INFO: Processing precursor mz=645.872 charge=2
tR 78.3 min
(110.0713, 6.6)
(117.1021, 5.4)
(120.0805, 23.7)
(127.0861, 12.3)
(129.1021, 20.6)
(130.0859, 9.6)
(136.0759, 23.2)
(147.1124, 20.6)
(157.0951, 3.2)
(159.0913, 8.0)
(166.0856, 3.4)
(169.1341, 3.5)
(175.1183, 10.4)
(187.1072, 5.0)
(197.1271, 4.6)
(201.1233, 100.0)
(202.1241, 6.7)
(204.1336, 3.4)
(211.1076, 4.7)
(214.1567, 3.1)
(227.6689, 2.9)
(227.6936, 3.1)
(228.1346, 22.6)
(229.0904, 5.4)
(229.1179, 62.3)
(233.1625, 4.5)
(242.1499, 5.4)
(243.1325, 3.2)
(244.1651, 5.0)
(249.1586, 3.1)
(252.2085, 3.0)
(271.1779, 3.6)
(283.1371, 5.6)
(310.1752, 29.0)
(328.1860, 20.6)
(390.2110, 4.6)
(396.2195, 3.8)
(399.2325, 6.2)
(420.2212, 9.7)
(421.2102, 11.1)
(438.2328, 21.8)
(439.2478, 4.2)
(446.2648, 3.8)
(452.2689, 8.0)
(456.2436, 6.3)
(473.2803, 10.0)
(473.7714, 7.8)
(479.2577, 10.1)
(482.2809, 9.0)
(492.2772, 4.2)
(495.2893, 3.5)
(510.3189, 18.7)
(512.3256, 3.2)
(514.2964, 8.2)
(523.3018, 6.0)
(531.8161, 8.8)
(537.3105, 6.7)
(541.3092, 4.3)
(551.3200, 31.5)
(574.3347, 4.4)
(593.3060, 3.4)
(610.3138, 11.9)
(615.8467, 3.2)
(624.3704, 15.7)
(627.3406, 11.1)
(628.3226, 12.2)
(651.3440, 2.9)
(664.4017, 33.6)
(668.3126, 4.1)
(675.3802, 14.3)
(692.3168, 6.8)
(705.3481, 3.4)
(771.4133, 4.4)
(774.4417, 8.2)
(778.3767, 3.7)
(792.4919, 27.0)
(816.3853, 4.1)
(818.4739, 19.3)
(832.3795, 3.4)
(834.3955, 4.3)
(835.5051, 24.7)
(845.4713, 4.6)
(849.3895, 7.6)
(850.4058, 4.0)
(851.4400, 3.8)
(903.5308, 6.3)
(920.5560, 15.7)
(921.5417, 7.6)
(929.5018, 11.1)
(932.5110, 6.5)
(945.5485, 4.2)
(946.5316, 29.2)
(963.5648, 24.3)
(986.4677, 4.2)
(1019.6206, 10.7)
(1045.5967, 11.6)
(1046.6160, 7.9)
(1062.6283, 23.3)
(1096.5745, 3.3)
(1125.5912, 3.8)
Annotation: y1 +K at 147.11 | y2 +Y at 310.18 | y3 +Q at 438.23 | y4 +L at 551.32 | y5 +L at 664.40 | y6 +K(carb) at 835.51 | y7 +Q at 963.56 | y7 2+ at 482.28 | y8 +V at 1062.63 | y8 2+ at 531.82 | b2 +DI at 229.12 | b3 +V at 328.19 | b4 +Q at 456.24 | b5 +K(carb) at 627.34 | y1-H2O at 129.10 | y1-NH3 at 130.09 | y3-H2O at 420.22 | y3-NH3 at 421.21 | y6-NH3 at 818.47 | y7-NH3 at 946.53 | y7-NH3 2+ at 473.77 | y8-NH3 at 1045.60 | y8-NH3 2+ at 523.30 | b2-H2O at 211.11 | b5-NH3 at 610.31 | a2 at 201.12 | internal LQ-CO at 214.16 | internal VQ at 228.13 | internal LQ at 242.15 | internal VQK(carb) at 399.23 | Imm-Y at 136.08 | a2 iso1 at 202.12
ID: DIVQK(carb)LLQYK, probability 0.90
Chemical formula: C59H99N15O17; Theoretical neutral mass: 1289.7343 Da; Protein: Scaffold protein ILK (ILK, Q13418)

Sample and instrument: Species: Homo sapiens. The sample: material: colon biopsy tissue; clinical group: severe ulcerative colitis; treatment: none (no infliximab history). The protease used was trypsin. The peptide ions were fragmented by HCD; the mass spectrometer was Orbitrap Exploris 480.